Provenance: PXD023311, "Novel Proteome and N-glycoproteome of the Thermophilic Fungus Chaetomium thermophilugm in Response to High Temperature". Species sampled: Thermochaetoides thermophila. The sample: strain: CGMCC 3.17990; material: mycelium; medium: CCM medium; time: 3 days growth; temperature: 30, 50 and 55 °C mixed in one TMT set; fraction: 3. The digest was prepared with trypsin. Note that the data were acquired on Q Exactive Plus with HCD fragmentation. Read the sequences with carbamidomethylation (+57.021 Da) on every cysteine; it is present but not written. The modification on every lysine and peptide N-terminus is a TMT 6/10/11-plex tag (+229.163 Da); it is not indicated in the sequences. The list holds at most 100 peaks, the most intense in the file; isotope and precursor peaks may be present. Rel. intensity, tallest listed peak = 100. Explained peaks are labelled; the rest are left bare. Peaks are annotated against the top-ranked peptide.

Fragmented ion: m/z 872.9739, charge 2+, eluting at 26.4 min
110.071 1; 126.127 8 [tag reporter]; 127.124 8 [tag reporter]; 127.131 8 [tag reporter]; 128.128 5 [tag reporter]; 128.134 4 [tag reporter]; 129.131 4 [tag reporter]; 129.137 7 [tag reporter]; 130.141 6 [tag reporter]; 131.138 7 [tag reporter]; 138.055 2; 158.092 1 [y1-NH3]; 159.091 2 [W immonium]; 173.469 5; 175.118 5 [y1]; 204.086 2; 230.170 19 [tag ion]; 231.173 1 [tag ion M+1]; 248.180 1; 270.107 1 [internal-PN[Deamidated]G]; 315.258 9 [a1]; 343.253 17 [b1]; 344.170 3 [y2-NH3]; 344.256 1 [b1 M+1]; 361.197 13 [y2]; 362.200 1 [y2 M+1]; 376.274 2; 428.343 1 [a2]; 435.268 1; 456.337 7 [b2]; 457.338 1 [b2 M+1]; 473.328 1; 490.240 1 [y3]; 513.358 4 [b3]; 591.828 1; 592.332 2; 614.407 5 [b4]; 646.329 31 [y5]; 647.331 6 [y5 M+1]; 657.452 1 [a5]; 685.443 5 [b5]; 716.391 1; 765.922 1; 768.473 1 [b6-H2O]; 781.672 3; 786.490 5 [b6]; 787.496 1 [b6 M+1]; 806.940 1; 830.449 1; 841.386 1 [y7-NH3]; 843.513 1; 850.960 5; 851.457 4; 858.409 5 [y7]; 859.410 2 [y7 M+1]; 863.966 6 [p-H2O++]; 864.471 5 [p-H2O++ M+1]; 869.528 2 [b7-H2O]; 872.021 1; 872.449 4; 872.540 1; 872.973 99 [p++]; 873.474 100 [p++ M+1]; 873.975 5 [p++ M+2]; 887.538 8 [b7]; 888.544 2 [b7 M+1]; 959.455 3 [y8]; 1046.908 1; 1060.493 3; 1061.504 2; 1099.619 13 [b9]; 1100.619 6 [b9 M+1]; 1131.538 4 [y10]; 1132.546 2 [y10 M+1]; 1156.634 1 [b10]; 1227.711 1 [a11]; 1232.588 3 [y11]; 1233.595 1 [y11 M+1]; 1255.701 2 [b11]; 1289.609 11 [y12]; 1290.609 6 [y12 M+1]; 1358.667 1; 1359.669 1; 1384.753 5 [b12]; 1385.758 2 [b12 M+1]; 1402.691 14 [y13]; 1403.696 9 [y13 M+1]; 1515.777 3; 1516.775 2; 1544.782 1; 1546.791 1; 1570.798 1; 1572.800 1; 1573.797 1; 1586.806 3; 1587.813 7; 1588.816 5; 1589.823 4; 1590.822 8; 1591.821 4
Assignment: ILGTATTPN[Deamidated]GVEWR, 0.99
Modified residues: deamidation on N9
Molecular formula: C75[13C]4H126N19[15N]O24
Theoretical neutral mass: 1743.9358 Da
Precursor error: -1.5 ppm
Bond coverage: 12 of 13
Order not shown by the fragments: P8-N9